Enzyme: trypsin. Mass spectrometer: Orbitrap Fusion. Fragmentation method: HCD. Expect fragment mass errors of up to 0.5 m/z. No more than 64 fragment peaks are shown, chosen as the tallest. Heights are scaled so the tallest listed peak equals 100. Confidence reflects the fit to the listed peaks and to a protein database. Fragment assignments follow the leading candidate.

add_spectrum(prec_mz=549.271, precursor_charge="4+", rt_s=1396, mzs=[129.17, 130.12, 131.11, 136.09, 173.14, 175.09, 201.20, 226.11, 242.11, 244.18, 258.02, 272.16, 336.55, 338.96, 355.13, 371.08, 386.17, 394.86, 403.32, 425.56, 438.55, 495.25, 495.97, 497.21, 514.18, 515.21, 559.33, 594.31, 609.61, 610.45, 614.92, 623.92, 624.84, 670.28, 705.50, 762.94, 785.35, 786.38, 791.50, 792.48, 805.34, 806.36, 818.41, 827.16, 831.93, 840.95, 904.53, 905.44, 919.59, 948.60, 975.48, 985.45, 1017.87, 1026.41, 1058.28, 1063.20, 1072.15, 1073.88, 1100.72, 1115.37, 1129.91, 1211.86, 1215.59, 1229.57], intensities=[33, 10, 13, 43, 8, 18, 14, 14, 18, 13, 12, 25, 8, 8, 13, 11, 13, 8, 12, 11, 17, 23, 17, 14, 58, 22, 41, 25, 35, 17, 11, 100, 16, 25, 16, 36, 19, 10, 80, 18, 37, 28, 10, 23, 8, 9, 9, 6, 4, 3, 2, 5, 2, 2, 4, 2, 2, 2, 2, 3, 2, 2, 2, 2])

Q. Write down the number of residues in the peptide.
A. 18 amino acid residues.

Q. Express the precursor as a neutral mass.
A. The value is 2193.055 Da, the product of (m/z − 1.00728) and 4.

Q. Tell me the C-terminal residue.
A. R = arginine.

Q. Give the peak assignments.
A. {"a(1)": 129.17, "immonium Y": 136.09, "y(1)": 175.09, "a(2)": 244.18, "y(2)": 272.16, "y(3)": 386.17, "b(8)²⁺": 495.25, "y(4)": 514.18, "y(4) 13C": 515.21, "b(9)²⁺": 559.33, "y(10)-H2O²⁺": 594.31, "b(10)-H2O²⁺": 614.92, "b(10)²⁺": 623.92, "y(6)": 670.28, "b(11)²⁺": 705.50, "b(12)²⁺": 762.94, "y(7)": 785.35, "y(7) 13C": 786.38, "b(13)²⁺": 791.50, "b(14)-H2O²⁺": 831.93, "b(14)²⁺": 840.95, "y(8)": 948.60, "b(10)-NH3": 1229.57}

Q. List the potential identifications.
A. RDFTRAELQEYDGVQNPR (0.99)

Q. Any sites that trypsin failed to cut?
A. 2, C-terminal to R1 and R5.